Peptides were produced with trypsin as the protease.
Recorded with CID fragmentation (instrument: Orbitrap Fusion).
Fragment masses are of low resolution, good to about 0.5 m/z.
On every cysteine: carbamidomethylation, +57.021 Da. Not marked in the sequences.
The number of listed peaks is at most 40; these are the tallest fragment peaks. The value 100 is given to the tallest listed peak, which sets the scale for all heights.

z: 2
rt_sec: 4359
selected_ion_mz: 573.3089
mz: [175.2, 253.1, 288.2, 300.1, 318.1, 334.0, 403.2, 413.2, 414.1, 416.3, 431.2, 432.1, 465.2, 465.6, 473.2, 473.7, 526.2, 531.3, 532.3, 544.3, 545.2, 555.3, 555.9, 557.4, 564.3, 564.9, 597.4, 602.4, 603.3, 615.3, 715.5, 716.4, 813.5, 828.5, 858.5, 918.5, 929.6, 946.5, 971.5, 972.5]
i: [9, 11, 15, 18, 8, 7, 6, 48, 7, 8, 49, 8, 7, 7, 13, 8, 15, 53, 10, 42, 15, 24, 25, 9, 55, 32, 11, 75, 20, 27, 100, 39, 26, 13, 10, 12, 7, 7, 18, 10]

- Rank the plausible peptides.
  {"DTTILADQLR": 0.99}

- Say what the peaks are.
  715.5 is y_6; 602.4 is y_5; 564.3 is precursor-H2O 2+; 531.3 is y_4; 431.2 is b_4; 413.2 is b_4-H2O; 544.3 is b_5; 716.4 is y_6 isotope; 615.3 is b_6; 603.3 is y_5 isotope; 300.1 is b_3-H2O; 971.5 is b_9; 545.2 is b_5 isotope; 288.2 is y_2; 526.2 is b_5-H2O; 828.5 is y_7; 597.4 is b_6-H2O; 532.3 is y_4 isotope; 858.5 is b_8; 972.5 is b_9 isotope; 175.2 is y_1; 318.1 is b_3; 432.1 is b_4 isotope; 416.3 is y_3; 465.2 is y_8 2+; 929.6 is y_8; 414.1 is b_4-H2O isotope; 403.2 is a_4

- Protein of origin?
  Uncharacterized protein (AB1Y20_007492, A0AB34IVK8), residues 457 to 466.

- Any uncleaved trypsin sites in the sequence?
  No missed cleavages.

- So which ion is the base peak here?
  m/z 715.5 is labelled y_6, which refers to the last 6 residues (LADQLR), charge 1+.

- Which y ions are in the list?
  y1, y2, y3, y4, y5, y6, y7 and y8.